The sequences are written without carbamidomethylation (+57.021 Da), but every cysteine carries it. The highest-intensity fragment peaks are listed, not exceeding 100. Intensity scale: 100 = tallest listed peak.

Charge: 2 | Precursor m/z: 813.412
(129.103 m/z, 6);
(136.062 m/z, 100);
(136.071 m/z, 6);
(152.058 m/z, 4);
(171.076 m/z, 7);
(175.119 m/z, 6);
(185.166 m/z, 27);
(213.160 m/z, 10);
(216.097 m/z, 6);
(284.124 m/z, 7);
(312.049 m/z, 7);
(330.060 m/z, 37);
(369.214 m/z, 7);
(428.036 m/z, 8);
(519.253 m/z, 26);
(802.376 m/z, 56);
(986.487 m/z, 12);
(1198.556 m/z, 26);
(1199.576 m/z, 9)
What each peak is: 175.119 is y1 | 519.253 is y5 | 802.376 is y8 | 986.487 is y10 | 1198.556 is y12 | 213.160 is b2 | 185.166 is a2 | 216.097 is internal QS | 284.124 is internal PDA
Best match: VLQSPDAIPADSEAGR
Match probability: 90%
Modifications: none | Elemental formula: C68H112N20O26 | Calculated monoisotopic mass: 1624.8057 Da | Matched intensity: 48% | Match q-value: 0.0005 | Precursor neutral mass: 1624.809 Da | Order not shown by the fragments: V1-L2, Q3-S4, P5-D6, A7-I8, P9-D11, S12-G15

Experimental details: The sample under study is from Klebsiella pneumoniae. Experimental condition: extract: phosphopeptide enrichment. Protein digestion was performed with trypsin. The peptides were measured on TripleTOF 5600.